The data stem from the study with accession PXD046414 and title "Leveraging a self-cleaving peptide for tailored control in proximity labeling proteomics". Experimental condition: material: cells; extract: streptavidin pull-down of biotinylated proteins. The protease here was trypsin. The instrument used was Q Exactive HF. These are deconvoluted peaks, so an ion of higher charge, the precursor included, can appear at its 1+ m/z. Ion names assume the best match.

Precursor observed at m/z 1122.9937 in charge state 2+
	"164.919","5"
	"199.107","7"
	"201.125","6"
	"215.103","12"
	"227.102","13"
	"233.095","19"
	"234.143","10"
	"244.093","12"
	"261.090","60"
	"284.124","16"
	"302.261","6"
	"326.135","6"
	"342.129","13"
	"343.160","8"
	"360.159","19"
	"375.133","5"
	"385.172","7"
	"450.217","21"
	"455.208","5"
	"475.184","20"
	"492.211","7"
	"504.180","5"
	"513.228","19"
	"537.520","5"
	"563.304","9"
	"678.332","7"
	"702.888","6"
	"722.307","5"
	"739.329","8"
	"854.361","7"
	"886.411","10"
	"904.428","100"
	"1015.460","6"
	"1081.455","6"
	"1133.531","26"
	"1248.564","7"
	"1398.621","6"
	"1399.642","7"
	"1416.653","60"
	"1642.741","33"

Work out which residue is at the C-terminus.
K (lysine).

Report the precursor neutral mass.
M = (m/z − 1.00728) × 2 = 2243.973 Da.

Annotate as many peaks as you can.
y(8): 904.428
b(2): 261.090
y(13): 1416.653
y(15): 1642.741
y(10): 1133.531
y(4): 450.217
b(4): 475.184
b(3): 360.159
a(2): 233.095
PADTQ internal: 513.228
PAD internal: 284.124
PE internal: 227.102
PED internal: 342.129
DQ internal: 244.093
VD internal: 215.103
y(2): 234.143
y(8)-H2O: 886.411
y(5): 563.304
VDQ internal: 343.160
y(6): 678.332
PE-CO internal: 199.107
y(13)-NH3: 1399.642
PADT internal: 385.172
y(11): 1248.564
y(9)-NH3: 1015.460
y(13)-H2O: 1398.621
IS internal: 201.125

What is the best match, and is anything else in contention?
* MEVDQPEPADTQPEDISESK	secure

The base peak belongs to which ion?
Ion y(8) is the peak at m/z 904.428: the last 8 residues (PEDISESK), charge 1+.

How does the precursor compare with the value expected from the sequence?
Expected m/z 1122.9943; deviation -0.5 ppm.